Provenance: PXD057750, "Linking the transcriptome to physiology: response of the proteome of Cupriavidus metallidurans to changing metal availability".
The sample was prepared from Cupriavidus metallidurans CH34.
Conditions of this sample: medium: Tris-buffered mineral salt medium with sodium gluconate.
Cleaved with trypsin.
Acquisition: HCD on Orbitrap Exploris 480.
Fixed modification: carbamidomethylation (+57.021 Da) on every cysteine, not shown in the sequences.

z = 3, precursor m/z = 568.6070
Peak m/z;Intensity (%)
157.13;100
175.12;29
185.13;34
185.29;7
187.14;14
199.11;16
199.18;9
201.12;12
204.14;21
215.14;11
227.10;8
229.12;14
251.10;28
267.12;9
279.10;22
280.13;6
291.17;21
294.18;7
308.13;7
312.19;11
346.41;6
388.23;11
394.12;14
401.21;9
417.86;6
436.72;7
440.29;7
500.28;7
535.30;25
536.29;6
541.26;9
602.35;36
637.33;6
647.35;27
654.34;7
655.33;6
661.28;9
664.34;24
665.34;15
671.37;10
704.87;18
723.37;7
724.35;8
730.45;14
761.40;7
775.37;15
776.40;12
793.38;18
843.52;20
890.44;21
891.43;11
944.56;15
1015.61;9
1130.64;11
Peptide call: IPTINDCPEEFNVR, high, 99%
Modifications: only the fixed ones; Formula: C73H114N20O25S; Calculated mass: 1702.7985 Da; Organism: Cupriavidus metallidurans; Observed mass: 1702.799 Da; Order not shown by the fragments: I1-T3, I4-D6, N12-V13
Assigned peaks: 175.12 -> y1+ | 294.18 -> b3-H2O+ | 312.19 -> b3+ | 388.23 -> y3+ | 436.72 -> y7-H2O++ | 535.30 -> y4+ | 541.26 -> int. PTIND | 637.33 -> b6-NH3+ | 654.34 -> b6+ | 664.34 -> y5+ | 775.37 -> y6-H2O+ | 793.38 -> y6+ | 890.44 -> y7+